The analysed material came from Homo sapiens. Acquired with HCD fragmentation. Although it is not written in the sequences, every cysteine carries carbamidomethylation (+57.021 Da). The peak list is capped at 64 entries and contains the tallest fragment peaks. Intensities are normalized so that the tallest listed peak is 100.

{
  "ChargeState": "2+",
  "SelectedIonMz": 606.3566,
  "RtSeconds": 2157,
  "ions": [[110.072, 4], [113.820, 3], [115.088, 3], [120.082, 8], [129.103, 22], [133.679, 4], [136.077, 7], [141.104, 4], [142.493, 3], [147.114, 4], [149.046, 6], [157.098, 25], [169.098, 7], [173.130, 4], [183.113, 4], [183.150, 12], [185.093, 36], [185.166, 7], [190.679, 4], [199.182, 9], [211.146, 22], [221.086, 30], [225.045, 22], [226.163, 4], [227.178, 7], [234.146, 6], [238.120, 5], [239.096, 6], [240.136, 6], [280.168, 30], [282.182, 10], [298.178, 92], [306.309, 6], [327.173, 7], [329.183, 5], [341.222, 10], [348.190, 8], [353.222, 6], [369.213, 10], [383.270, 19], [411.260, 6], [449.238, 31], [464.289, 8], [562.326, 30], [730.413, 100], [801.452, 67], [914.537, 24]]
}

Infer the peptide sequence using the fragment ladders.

The precursor at m/z 606.3566, charge 2+, has a neutral mass of 1210.699 Da.

The y ions, taken from the C-terminus, build up from water plus a proton (19.018):
y1 147.114: +128.096 = K
y2 234.146: +87.032 = S
y3 348.190: +114.044 = N
y4 449.238: +101.048 = T
y5 562.326: +113.088 = L/I
y7 730.413: +168.087 = a gap (could be A + P, in either order)
y8 801.452: +71.039 = A
y9 914.537: +113.085 = L/I
Intact peptide (MH+) less the final y ion: 297.17 = a gap that this step does not resolve

b fragments, read from the N-terminus, starting with one proton (1.007):
b2 185.093: +184.086 = a gap (could be P + S, in either order)
b3 298.178: +113.085 = L/I
b4 411.260: +113.082 = L/I

That gives [gap 184.086]LLA[gap 168.087]LTNSK; these steps do not settle the rest. L = Leu or Ile.

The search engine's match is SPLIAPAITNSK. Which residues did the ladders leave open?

- SP: calculated 184.085, observed 184.086
- PA: calculated 168.090, observed 168.087
The peptide's calculated mass is 1210.692 Da.

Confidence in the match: 99%
Labelled peaks: {"730.413": "y7", "298.178": "b3", "801.452": "y8", "185.093": "b2", "449.238": "y4", "562.326": "y5", "280.168": "b3-H2O", "157.098": "a2", "914.537": "y9", "211.146": "internal PL", "129.103": "y1-H2O", "383.270": "a4", "183.150": "internal PL-CO", "282.182": "internal IAP", "199.182": "internal LI-CO", "464.289": "b5-H2O", "348.190": "y3", "227.178": "internal LI", "169.098": "internal AP", "411.260": "b4", "240.136": "internal APA", "353.222": "internal IAPA", "234.146": "y2", "329.183": "internal ITN", "147.114": "y1", "141.104": "internal AP-CO"}